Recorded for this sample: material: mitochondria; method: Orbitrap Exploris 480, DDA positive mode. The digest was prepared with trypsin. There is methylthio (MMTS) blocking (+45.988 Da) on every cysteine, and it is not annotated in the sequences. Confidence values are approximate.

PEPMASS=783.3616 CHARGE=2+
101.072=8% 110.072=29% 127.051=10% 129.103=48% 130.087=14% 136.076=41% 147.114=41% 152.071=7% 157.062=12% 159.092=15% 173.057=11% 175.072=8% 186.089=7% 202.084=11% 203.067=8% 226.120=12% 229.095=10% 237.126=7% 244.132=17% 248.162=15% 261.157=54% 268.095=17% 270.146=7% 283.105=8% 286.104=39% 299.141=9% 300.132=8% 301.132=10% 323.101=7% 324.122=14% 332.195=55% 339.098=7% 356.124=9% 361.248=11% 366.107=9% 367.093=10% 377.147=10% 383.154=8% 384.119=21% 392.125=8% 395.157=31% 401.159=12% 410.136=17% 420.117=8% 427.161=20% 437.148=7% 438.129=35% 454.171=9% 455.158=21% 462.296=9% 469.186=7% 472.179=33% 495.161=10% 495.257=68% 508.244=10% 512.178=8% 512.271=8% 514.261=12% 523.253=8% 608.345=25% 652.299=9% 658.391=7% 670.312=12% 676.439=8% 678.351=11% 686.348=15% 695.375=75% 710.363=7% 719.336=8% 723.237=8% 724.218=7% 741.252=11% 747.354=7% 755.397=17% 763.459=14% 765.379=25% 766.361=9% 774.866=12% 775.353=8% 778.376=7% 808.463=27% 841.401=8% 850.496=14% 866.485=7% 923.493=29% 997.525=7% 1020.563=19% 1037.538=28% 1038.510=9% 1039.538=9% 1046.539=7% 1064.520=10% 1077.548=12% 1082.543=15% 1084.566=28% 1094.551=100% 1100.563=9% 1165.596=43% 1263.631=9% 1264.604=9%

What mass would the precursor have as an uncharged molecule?
The value is 1564.709 Da, the product of (m/z − 1.00728) and 2.

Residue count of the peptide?
It contains 15 residues.

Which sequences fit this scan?
- GDNNAGNDISLYANK, high, 99%

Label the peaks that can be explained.
y1 at 147.114, y2 at 261.157, y3 at 332.195, y4 at 495.257, y5 at 608.345, y6 at 695.375, y7 at 808.463, y8 at 923.493, y9 at 1037.538, y10 at 1094.551, y11 at 1165.596, b2 at 173.057, b5 at 472.179, y1-H2O at 129.103, y1-NH3 at 130.087, y2-NH3 at 244.132, y6-NH3 at 678.351, b4-NH3 at 384.119, b5-H2O at 454.171, b5-NH3 at 455.158, b6-NH3 at 512.178, b8-NH3 at 741.252, prec-NH3++ at 774.866, int. NA at 186.089, int. NN at 229.095, int. NNA at 300.132, Y immonium at 136.076

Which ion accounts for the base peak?
At m/z 1094.551 the ion is y10, which denotes the last 10 residues (GNDISLYANK), charge 1+.

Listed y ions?
y1, y2, y3, y4, y5, y6, y7, y8, y9, y10 and y11.